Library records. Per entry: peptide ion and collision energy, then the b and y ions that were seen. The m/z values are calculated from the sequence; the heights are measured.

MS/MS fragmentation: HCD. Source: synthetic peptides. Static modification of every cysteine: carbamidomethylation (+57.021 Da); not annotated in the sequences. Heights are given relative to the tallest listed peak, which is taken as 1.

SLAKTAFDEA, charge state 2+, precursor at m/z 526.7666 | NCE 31
(201.123,0.92) "b2";
(219.098,0.10) "y2";
(272.160,0.15) "b3";
(334.124,0.08) "y3";
(400.255,0.08) "b4";
(417.721,0.09) "b8^2";
(482.243,0.05) "b9^2";
(501.303,0.09) "b5";
(572.340,0.17) "b6";
(719.409,0.17) "b7";
(781.373,0.12) "y7";
(834.436,1.00) "b8";
(852.410,0.75) "y8";
(963.478,0.13) "b9"

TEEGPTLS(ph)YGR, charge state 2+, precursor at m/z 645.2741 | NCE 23
(175.119,0.08) "y1";
(231.098,1.00) "b2";
(360.140,0.53) "b3";
(395.204,0.17) "y3";
(417.162,0.19) "b4";
(437.197,0.15) "y7^2";
(465.708,0.11) "y8^2";
(530.229,0.75) "y9^2";
(562.202,0.40) "y4";
(675.286,0.09) "y5";
(728.346,0.09) "b7";
(873.387,0.46) "y7";
(930.408,0.79) "y8";
(1059.451,0.50) "y9"

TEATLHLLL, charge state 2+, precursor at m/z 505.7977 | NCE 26
(132.102,0.47) "y1";
(231.098,0.90) "b2";
(245.186,0.24) "y2";
(302.135,0.16) "b3";
(327.166,0.07) "b6^2";
(383.708,0.24) "b7^2";
(440.250,0.07) "b8^2";
(495.329,0.15) "y4";
(653.325,0.16) "b6";
(709.461,0.16) "y6";
(766.409,0.28) "b7";
(780.498,1.00) "y7";
(879.493,0.24) "b8"

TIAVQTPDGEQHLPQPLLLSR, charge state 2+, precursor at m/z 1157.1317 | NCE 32
(175.119,0.09) "y1";
(215.139,0.23) "b2";
(262.151,0.11) "y2";
(286.176,0.51) "b3";
(375.235,0.14) "y3";
(385.245,0.14) "b4";
(488.319,0.07) "y4";
(513.303,0.03) "b5";
(614.351,0.06) "b6";
(698.456,0.27) "y6";
(744.420,0.04) "y13^2";
(850.460,0.07) "y15^2";
(900.984,0.05) "y16^2";
(923.567,1.00) "y8";
(1014.547,0.03) "y18^2";
(1036.651,0.22) "y9";
(1140.553,0.06) "b11";
(1173.710,0.10) "y10";
(1277.612,0.08) "b12";
(1301.769,0.04) "y11";
(1390.696,0.09) "b13";
(1487.833,0.07) "y13";
(1699.913,0.17) "y15"

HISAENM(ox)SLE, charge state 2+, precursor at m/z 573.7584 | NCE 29
(148.060,0.58) "y1";
(251.150,0.25) "b2";
(261.145,0.36) "y2";
(326.656,0.12) "b6^2";
(338.182,0.07) "b3";
(400.174,1.00) "b7^2";
(409.219,0.11) "b4";
(443.690,0.14) "b8^2";
(538.262,0.43) "b5";
(652.305,0.78) "b6";
(799.340,0.35) "b7";
(886.372,0.94) "b8";
(999.456,0.17) "b9"

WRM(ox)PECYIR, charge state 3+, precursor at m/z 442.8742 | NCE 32
(175.119,0.57) "y1";
(245.615,0.11) "b3^2";
(288.203,0.27) "y2";
(306.152,0.03) "y4^2";
(343.188,0.14) "b2";
(358.663,0.05) "b5^2";
(419.200,0.06) "y6^2";
(451.266,0.50) "y3";
(490.223,0.30) "b3";
(570.768,0.22) "y8^2";
(611.297,1.00) "y4";
(716.318,0.06) "b5";
(740.340,0.11) "y5";
(837.392,0.10) "y6"

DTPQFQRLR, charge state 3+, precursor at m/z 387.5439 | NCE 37
(175.119,0.53) "y1";
(217.082,0.15) "b2";
(286.685,0.04) "y4^2";
(288.203,0.18) "y2";
(360.219,0.36) "y5^2";
(424.248,0.64) "y6^2";
(444.304,0.03) "y3";
(472.775,1.00) "y7^2";
(572.363,0.05) "y4";
(719.431,0.11) "y5";
(847.490,0.08) "y6"

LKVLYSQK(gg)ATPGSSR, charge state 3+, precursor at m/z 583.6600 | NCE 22
(136.073,0.02) "imm. Y";
(242.186,0.21) "b2";
(252.132,0.23) "y5^2";
(262.151,0.01) "y2";
(302.656,0.05) "y6^2";
(341.255,0.08) "b3";
(406.204,0.03) "y4";
(454.339,0.12) "b4";
(459.244,0.09) "y8^2";
(503.257,1.00) "y5";
(523.273,0.04) "y9^2";
(537.819,0.15) "b8^2";
(566.789,0.25) "y10^2";
(573.338,0.21) "b9^2";
(604.305,0.35) "y6";
(617.402,0.15) "b5";
(623.861,0.60) "b10^2";
(648.321,0.23) "y11^2";
(672.388,0.01) "b11^2";
(675.342,0.24) "y7";
(704.434,0.03) "b6";
(704.863,0.21) "y12^2";
(754.397,0.57) "y13^2";
(818.444,0.03) "y14^2";
(832.493,0.05) "b7";
(917.480,0.04) "y8";
(1074.631,0.01) "b8";
(1145.668,0.03) "b9";
(1246.715,0.07) "b10"

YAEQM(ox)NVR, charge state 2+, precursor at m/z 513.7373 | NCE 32
(175.119,0.30) "y1";
(235.108,0.80) "b2";
(268.136,0.02) "y4^2";
(274.187,0.13) "y2";
(332.166,0.09) "y5^2";
(364.150,0.09) "b3";
(388.230,0.23) "y3";
(396.687,0.04) "y6^2";
(432.206,0.08) "y7^2";
(492.209,0.02) "b4";
(535.266,0.37) "y4";
(663.324,0.57) "y5";
(792.367,1.00) "y6";
(863.404,0.64) "y7"